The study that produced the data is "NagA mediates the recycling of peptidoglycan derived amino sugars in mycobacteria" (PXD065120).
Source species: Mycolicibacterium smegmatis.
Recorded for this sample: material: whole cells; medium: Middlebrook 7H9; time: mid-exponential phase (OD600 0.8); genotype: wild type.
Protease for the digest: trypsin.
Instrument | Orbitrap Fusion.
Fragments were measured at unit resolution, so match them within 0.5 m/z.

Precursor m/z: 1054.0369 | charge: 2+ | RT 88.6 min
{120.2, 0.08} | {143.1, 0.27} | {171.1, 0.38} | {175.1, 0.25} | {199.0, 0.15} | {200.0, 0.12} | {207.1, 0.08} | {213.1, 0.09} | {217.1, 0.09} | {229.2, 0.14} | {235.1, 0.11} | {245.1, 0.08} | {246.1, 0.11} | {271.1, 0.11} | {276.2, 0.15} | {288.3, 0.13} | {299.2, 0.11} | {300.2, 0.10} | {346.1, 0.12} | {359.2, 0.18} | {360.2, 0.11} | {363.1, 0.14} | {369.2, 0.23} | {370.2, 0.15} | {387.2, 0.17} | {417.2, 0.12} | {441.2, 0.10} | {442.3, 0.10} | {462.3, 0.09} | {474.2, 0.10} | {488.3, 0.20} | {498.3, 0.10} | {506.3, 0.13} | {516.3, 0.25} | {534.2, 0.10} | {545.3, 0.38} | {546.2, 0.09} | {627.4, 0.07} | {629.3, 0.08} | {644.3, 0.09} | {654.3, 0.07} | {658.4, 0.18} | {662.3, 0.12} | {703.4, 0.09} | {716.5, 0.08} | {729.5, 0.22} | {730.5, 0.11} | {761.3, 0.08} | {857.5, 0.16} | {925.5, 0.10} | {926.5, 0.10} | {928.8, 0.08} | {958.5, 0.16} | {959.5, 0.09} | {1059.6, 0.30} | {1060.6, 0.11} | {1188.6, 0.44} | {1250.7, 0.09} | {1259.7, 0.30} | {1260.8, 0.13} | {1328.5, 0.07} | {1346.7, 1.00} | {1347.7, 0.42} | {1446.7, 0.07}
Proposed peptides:
#1 AVESFQVSAETTQALGELAR (0.99)
Formula: C90H147N25O33 | Calculated mass: 2106.0593 Da | Explained intensity: 69% | Cleavages seen: 18 of 19 | Order not shown by the fragments: A1-V2
Interpreted peaks:
175.1 → y1
246.1 → y2
359.2 → y3
488.3 → y4
545.3 → y5
658.4 → y6
729.5 → y7
857.5 → y8
958.5 → y9
1059.6 → y10
1188.6 → y11
1259.7 → y12
1346.7 → y13
171.1 → b2
300.2 → b3
387.2 → b4
534.2 → b5
662.3 → b6
761.3 → b7
1250.7 → b12
229.2 → y2-NH3
369.2 → b4-H2O
516.3 → b5-H2O
644.3 → b6-H2O
143.1 → a2
506.3 → a5
120.2 → immonium F
546.2 → y5 M+1
730.5 → y7 M+1
959.5 → y9 M+1
1060.6 → y10 M+1
1260.8 → y12 M+1
1347.7 → y13 M+1